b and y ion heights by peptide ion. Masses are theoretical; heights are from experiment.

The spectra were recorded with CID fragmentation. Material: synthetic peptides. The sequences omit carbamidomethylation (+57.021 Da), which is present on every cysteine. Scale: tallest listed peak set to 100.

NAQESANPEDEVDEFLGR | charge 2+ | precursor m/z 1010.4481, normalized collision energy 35
314.1459	1	b3
345.2245	5	y3
443.1885	4	b4
492.2929	10	y4
530.2205	4	b5
601.2576	5	b6
621.3355	6	y5
653.3015	2	y11^2
710.3230	1	y12^2
715.3005	15	b7
736.3624	20	y6
745.8416	1	y13^2
789.3575	1	y14^2
812.3533	1	b8
835.4308	7	y7
853.8788	1	y15^2
917.9081	13	y16^2
941.3959	2	b9
953.4267	6	y17^2
964.4734	11	y8
1056.4229	4	b10
1079.5004	9	y9
1185.4655	4	b11
1208.5430	3	y10
1284.5338	10	b12
1305.5957	100	y11
1399.5608	4	b13
1419.6387	31	y12
1490.6758	8	y13
1528.6034	5	b14
1577.7078	14	y14
1675.6719	4	b15
1706.7504	5	y15
1788.7559	6	b16
1845.7773	2	b17

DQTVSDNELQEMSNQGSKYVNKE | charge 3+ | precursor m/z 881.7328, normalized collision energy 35
244.0928	1	b2
276.1554	1	y2
345.1405	2	b3
390.1983	1	y3
434.2322	1	y7^2
444.2089	1	b4
462.7429	1	y8^2
489.2667	1	y4
526.7722	1	y9^2
531.2409	1	b5
583.7936	1	y10^2
627.3097	2	y11^2
646.2679	1	b6
652.3301	1	y5
692.8299	1	y12^2
757.3512	2	y13^2
760.3108	1	b7
780.4250	1	y6
821.3805	1	y14^2
889.3534	1	b8
924.4785	1	y8
942.4438	2	y16^2
999.4653	8	y17^2
1002.4374	1	b9
1052.5371	1	y9
1056.9788	12	y18^2
1077.9658	1	b19^2
1100.4948	100	y19^2
1127.5000	1	b20^2
1130.4960	1	b10
1150.0289	41	y20^2
1166.5801	1	y10
1184.5215	1	b21^2
1200.5529	53	y21^2
1248.5690	1	b22^2
1253.6121	1	y11
1259.5386	1	b11
1264.5822	1	y22^2
1384.6526	1	y12
1390.5791	1	b12
1477.6111	1	b13
1513.6952	1	y13
1591.6541	1	b14

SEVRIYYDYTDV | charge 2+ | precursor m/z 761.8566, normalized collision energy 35
217.0819	2	b2
233.1132	4	y2
316.1503	2	b3
334.1609	8	y3
456.2347	2	b7^2
472.2514	5	b4
497.2242	10	y4
513.7482	3	b8^2
585.3355	13	b5
595.2798	27	b9^2
604.2852	11	y9^2
612.2512	17	y5
645.8037	22	b10^2
703.3171	100	b11^2
718.3406	4	y11^2
748.3988	30	b6
775.3145	8	y6
911.4622	33	b7
938.3778	6	y7
1026.4891	23	b8
1051.4619	3	y8
1189.5524	27	b9
1207.5630	9	y9
1290.6001	23	b10
1306.6313	2	y10
1405.6271	4	b11

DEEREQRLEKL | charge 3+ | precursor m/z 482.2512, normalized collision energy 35
195.1234	1	y3^2
245.0768	5	b2
251.6654	1	y4^2
260.1969	5	y2
265.6139	1	b4^2
329.7159	1	y5^2
330.1352	1	b5^2
394.1645	52	b6^2
458.2665	2	y7^2
472.2150	3	b7^2
502.3235	2	y4
530.2205	2	b4
593.2784	34	b9^2
600.8384	22	y9^2
657.3259	100	b10^2
658.4246	90	y5
659.2631	43	b5
665.3597	3	y10^2
786.4832	1	y6
787.3217	1	b6
915.5258	1	y7
943.4228	1	b7
1056.5068	1	b8
1071.6270	1	y8
1185.5494	1	b9

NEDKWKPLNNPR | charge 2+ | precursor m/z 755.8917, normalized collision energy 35
244.0928	6	b2
272.1717	3	y2
359.1198	6	b3
386.2146	1	y3
419.7483	1	y7^2
487.2147	9	b4
500.2576	2	y4
506.2665	1	b8^2
512.7880	3	y8^2
563.2880	1	b9^2
576.8354	29	y9^2
613.3416	2	y5
620.3094	1	b10^2
634.3489	14	y10^2
673.2940	29	b5
698.8702	3	y11^2
710.3944	100	y6
801.3890	11	b6
838.4894	37	y7
898.4418	1	b7
1011.5258	1	b8
1024.5687	31	y8
1125.5687	1	b9
1152.6637	2	y9
1239.6117	3	b10
1267.6906	1	y10
1336.6644	1	b11

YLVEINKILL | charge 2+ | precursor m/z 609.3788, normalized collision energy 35
245.1860	44	y2
277.1547	19	b2
357.2496	2	y6^2
358.2700	1	y3
376.2231	6	b3
421.7709	3	y7^2
430.7475	5	b7^2
471.3051	7	y8^2
486.3650	8	y4
487.2895	28	b8^2
505.2657	10	b4
543.8315	58	b9^2
600.4079	41	y5
618.3497	5	b5
713.4920	9	y6
732.3926	8	b6
842.5346	21	y7
860.4876	10	b7
941.6030	20	y8
973.5717	100	b8
1054.6870	1	y9
1086.6558	22	b9